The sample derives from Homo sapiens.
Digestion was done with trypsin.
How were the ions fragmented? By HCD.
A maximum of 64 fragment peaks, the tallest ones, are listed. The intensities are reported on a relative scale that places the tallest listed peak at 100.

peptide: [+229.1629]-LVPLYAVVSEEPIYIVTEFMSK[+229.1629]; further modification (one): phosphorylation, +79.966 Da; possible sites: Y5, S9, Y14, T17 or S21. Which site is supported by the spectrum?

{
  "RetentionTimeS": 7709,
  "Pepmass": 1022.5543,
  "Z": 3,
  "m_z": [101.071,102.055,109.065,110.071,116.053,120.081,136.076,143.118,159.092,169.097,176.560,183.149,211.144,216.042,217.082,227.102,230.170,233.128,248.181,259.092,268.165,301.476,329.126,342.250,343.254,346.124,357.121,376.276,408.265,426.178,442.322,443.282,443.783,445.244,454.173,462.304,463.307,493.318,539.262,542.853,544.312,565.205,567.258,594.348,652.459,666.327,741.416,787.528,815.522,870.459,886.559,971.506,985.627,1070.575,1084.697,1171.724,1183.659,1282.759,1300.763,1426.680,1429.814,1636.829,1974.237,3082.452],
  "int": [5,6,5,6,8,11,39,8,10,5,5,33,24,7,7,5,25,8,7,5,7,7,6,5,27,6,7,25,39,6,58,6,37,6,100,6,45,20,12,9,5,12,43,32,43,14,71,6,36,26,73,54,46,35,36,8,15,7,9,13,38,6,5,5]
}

The modification must be on Y14, not on T17, to fit y(6)+ at 971.506, y(7)+ at 1070.575 and y(8)+ at 1183.659. ion(s): b(10)+ at 1300.763, y(9)+ at 1426.680 and b(11)+ at 1429.814 | fits: Y14 | does not fit: S9. Supporting ion data: y(2)+ at 463.307, y(4)+ at 741.416 and y(6)+ at 971.506. Fit: Y14, not S21. The location is Y14: [+229.1629]-LVPLYAVVSEEPIY[+79.9663]IVTEFMSK[+229.1629].

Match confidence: very high
Identified fragments: 454.173 is int. PIY[+79.9663]; 886.559 is b(6)+; 741.416 is y(4)+; 442.322 is b(2)+; 971.506 is y(6)+; 985.627 is b(7)+; 463.307 is y(2)+; 652.459 is b(4)+; 567.258 is int. PIY[+79.9663]I; 136.076 is imm(Y); 1429.814 is b(11)+; 815.522 is b(5)+; 1084.697 is b(8)+; 1070.575 is y(7)+; 183.149 is int. PL-CO; 594.348 is y(3)+; 343.254 is b(1)+; 870.459 is y(5)+; 376.276 is y(1)+; 230.170 is intact tag; 211.144 is int. PL; 1183.659 is y(8)+; 666.327 is int. PIY[+79.9663]IV; 1426.680 is y(9)+; 120.081 is imm(F); 1300.763 is b(10)+; 1171.724 is b(9)+; 357.121 is int. IY[+79.9663]; 216.042 is imm(Y(ph)); 1282.759 is b(10)-H2O+; 217.082 is int. SE; 787.528 is a(5)+; 329.126 is int. IY[+79.9663]-CO; 346.124 is int. SEE; 102.055 is imm(E); 1636.829 is y(11)+; 445.244 is int. PLYA; 259.092 is int. EE; 544.312 is int. PLYAV; 227.102 is int. EP